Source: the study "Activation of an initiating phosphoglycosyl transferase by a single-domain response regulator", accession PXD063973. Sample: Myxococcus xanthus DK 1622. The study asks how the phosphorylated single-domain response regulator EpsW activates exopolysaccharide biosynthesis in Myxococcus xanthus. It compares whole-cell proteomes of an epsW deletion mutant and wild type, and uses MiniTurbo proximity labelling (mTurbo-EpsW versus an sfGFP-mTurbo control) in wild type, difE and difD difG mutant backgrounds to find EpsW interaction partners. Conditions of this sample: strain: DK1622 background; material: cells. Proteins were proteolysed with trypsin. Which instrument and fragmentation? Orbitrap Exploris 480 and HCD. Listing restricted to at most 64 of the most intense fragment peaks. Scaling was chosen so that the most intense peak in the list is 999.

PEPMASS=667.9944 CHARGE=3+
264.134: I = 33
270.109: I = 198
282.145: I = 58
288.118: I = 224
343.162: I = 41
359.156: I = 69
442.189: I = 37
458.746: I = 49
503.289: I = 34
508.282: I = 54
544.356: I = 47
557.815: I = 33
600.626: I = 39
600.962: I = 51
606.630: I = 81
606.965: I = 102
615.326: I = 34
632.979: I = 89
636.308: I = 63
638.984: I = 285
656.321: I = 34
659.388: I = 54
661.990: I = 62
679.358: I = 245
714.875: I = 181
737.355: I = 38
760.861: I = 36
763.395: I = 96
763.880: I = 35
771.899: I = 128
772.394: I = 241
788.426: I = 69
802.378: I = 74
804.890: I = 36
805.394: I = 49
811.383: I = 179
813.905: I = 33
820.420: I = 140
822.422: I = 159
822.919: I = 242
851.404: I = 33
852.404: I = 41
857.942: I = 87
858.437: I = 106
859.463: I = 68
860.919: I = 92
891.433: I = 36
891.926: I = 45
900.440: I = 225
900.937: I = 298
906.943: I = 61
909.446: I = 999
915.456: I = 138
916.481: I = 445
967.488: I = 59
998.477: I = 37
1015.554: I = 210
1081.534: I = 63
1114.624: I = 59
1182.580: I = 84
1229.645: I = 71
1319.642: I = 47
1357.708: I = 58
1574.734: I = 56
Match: ATDATNAGADVVGAEDLQKR - 90%
Formula: C81H136N26O33
Monoisotopic mass: 2000.9763 Da
Intensity explained: 45%
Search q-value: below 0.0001
Protein: Large ribosomal subunit protein uL1 (rplA, Q1D7U6)
Position in protein: 87-106
Protein's organism: Myxococcus xanthus
Explained peaks: 270.109 [b3-H2O], 288.118 [b3], 343.162 [internal GADV], 359.156 [b4], 442.189 [b5-H2O], 458.746 [y8++], 508.282 [y9++], 544.356 [y4], 557.815 [y10++], 615.326 [y11++], 659.388 [y5], 661.990 [parent-H2O+++], 679.358 [y13++], 714.875 [y14++], 771.899 [y15++], 788.426 [y6], 813.905 [y16-NH3++], 822.422 [y16++], 822.919 [y16++ iso1], 857.942 [y17++], 858.437 [y17++ iso1], 859.463 [y7], 906.943 [y18-NH3++], 915.456 [y18++], 916.481 [y8], 1015.554 [y9], 1114.624 [y10], 1229.645 [y11], 1357.708 [y13]